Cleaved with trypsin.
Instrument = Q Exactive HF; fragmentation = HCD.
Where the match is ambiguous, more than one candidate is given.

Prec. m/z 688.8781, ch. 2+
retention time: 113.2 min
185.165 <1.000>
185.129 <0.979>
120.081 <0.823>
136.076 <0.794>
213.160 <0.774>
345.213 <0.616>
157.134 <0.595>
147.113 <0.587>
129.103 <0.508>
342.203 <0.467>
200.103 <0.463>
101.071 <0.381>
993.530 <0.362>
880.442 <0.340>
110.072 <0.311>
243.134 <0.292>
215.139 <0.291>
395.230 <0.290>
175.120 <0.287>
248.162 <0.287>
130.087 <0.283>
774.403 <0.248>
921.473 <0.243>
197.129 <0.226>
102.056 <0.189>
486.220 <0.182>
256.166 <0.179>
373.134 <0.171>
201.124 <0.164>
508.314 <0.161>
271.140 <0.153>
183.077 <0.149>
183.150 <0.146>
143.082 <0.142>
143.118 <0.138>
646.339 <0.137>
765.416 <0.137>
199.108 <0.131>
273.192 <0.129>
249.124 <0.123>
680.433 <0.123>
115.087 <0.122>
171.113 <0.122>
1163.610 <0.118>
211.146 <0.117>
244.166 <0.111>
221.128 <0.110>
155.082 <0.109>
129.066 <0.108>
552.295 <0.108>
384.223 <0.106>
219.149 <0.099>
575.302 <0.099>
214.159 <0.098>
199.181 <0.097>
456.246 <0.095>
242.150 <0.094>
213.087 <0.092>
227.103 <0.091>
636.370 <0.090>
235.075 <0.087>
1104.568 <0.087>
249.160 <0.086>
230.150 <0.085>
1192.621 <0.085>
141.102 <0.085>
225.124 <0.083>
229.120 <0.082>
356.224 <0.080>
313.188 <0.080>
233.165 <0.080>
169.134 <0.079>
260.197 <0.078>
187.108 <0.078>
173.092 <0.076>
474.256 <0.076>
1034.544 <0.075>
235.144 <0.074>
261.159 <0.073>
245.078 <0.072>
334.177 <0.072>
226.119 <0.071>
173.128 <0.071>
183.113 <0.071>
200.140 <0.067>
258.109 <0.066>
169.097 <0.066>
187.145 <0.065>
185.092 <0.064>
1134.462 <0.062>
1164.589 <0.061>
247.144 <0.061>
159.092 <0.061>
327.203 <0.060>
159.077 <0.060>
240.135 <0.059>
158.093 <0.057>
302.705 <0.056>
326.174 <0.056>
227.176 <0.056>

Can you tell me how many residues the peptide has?
Residues: 12.

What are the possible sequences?
LAAQIDEQLFTK
Match probability: 0.99

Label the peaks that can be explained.
  185.129 b2
  120.081 imm(F)
  157.134 a2
  147.113 y1
  129.103 y1-H2O
  101.071 imm(Q)
  993.530 y8
  880.442 y7
  395.230 y3
  248.162 y2
  130.087 y1-NH3
  102.056 imm(E)
  486.220 int(QIDE)
  256.166 b3
  373.134 int(DEQ)
  508.314 y4
  271.140 int(AAQ)
  765.416 y6
  552.295 y9-H2O++
  384.223 b4
  636.370 y5
  1104.568 y9-NH3
  230.150 y2-H2O
  1192.621 y10
  313.188 int(AQI)

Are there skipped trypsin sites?
It has none.

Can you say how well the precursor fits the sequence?
Calculated m/z 688.8746 implies an error of +5.0 ppm.